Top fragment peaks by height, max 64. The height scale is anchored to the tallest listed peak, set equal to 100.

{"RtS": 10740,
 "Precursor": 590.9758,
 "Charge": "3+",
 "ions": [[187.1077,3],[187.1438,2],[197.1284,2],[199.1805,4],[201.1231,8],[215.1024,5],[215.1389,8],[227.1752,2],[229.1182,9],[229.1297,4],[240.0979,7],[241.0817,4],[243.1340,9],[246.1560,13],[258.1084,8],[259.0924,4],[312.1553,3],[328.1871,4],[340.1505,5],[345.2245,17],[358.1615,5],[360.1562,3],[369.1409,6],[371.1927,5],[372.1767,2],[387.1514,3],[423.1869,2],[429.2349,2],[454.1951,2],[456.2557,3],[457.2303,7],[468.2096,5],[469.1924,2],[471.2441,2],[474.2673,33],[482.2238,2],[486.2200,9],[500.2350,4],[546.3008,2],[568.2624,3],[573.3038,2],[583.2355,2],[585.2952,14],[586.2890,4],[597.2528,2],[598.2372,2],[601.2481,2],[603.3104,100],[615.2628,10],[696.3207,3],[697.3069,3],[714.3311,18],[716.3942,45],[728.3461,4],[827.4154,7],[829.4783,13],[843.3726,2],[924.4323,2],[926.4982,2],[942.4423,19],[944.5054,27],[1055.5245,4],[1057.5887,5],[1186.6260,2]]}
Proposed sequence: VDIEQEIDLIEEVAR
Match confidence: 0.99
Other contenders: none found
Mods: none
Calculated mass: 1769.9047 Da
Error: +0.5 ppm
Backbone bonds with an ion: 12 of 14
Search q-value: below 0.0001
Protein: Phenylalanine--tRNA ligase beta subunit (pheT, Q8KEF9)
Species: Chlorobaculum tepidum
Residues the ladder does not order: V1-D2, A14-R15
Matched peaks:
ion	m/z
y5	603.3104
y6	716.3942
y4	474.2673
y8	944.5054
b8	942.4423
b6	714.3311
y3	345.2245
y2	246.1560
y7	829.4783
int(DIEQ)	486.2200
int(DI)	229.1182
int(IE)	243.1340
int(DI-CO)	201.1231
int(EQ)	258.1084
int(IE-CO)	215.1389
b4	457.2303
b7	827.4154
int(EQ-H2O)	240.0979
int(EQE-H2O)	369.1409
int(DIE-H2O)	340.1505
int(DIE)	358.1615
int(IEQ)	371.1927
y9	1057.5887
b2	215.1024
int(LI-CO)	199.1805
int(EE)	259.0924
b9	1055.5245
y2-NH3	229.1297
int(EE-H2O)	241.0817
b3	328.1871
y5-NH3	586.2890
int(IEQE)	500.2350
b6-NH3	697.3069
a2	187.1077
y4-H2O	456.2557
int(EQE)	387.1514
b6-H2O	696.3207
b5-NH3	568.2624
int(IEE)	372.1767
b8-H2O	924.4323
a4	429.2349
int(LI)	227.1752
int(EIDL)	471.2441
y8-H2O	926.4982
y10	1186.6260

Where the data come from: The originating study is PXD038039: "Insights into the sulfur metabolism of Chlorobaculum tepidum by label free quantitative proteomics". organism=Chlorobaculum tepidum TLS. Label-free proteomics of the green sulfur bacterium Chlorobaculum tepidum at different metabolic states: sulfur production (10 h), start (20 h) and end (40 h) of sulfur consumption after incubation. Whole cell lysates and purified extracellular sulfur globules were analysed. Protein cleavage by trypsin. The fragmentation method was HCD.